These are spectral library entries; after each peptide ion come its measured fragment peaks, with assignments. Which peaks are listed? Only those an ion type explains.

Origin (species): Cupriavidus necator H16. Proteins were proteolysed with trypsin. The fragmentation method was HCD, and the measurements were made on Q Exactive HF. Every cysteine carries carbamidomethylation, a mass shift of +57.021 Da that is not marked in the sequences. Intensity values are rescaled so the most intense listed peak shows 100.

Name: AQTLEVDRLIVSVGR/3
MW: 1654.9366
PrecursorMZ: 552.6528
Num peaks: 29
172.11 2 a2
175.12 3 y1
183.08 15 b2-17
187.14 3 int TL-28
200.10 22 b2
215.11 1 y2-17
215.14 2 int TL
232.14 1 y2
283.14 3 b3-18
284.12 2 b3-17
301.15 4 b3
331.21 1 y3
344.18 1 int TLE
418.24 8 y4
450.29 11 y8^2+
507.81 4 y9^2+
517.31 12 y5
546.98 2 p-17^3+
557.34 13 y10^2+
612.86 4 y11-18^2+
621.86 27 y11^2+
630.40 2 y6
678.40 29 y12^2+
719.92 5 y13-18^2+
728.93 100 y13^2+
743.48 2 y7
784.44 13 y14-17^2+
997.58 1 y9-17
1026.56 1 b9
Probability: 99%

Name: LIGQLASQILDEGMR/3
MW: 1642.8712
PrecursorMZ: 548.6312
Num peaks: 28
157.13 5 int LA-28
175.12 20 y1
185.13 6 int LA
186.09 15 int GQ
198.09 6 int SQ-18
199.18 45 a2
201.12 8 int LD-28
216.10 17 int SQ
227.18 20 b2
229.12 6 int LD
299.17 17 int IGQ
329.18 5 int SQI
363.18 28 y3
370.21 6 int GQLA
400.22 5 int QLAS
412.26 15 b4
492.22 52 y4
525.34 13 b5
596.38 10 b6
607.25 100 y5
720.34 90 y6
793.46 9 b8-18
811.47 23 b8
833.42 37 y7
924.55 7 b9
961.48 5 y8
1048.51 11 y9
1119.55 7 y10
Probability: 99%